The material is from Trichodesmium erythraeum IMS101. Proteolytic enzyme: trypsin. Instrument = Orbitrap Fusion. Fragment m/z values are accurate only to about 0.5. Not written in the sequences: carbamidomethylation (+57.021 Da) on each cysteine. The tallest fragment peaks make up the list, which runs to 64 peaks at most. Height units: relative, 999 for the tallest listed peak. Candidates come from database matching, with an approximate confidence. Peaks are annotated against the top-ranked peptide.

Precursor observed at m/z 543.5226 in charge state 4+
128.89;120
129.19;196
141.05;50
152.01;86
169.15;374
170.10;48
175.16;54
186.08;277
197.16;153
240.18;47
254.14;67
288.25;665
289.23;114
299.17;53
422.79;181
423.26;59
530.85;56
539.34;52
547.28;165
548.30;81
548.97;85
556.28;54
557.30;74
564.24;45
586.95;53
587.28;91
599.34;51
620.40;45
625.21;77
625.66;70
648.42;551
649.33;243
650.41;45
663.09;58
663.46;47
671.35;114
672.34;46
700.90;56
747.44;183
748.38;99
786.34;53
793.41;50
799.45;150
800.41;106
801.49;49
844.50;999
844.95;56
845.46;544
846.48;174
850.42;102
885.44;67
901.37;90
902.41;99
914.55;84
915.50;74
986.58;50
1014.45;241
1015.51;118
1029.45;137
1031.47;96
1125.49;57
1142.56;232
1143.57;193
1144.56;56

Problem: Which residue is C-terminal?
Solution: R, arginine.

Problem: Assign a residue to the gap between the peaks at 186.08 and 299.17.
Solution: The separation is 113.09, consistent with leucine or isoleucine (L/I) at residue mass 113.08.

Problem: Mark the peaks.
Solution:
y_1 175.16
y_2 288.25
y_5 547.28
y_6 648.42
y_7 747.44
y_8 844.50
y_8 2+ 422.79
b_2 186.08
b_3 299.17
b_2-NH3 169.15
y_6 M+1 649.33
y_7 M+1 748.38

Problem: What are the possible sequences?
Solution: {"GQLDDSRPSNEKPVTGSDLR": 0.99}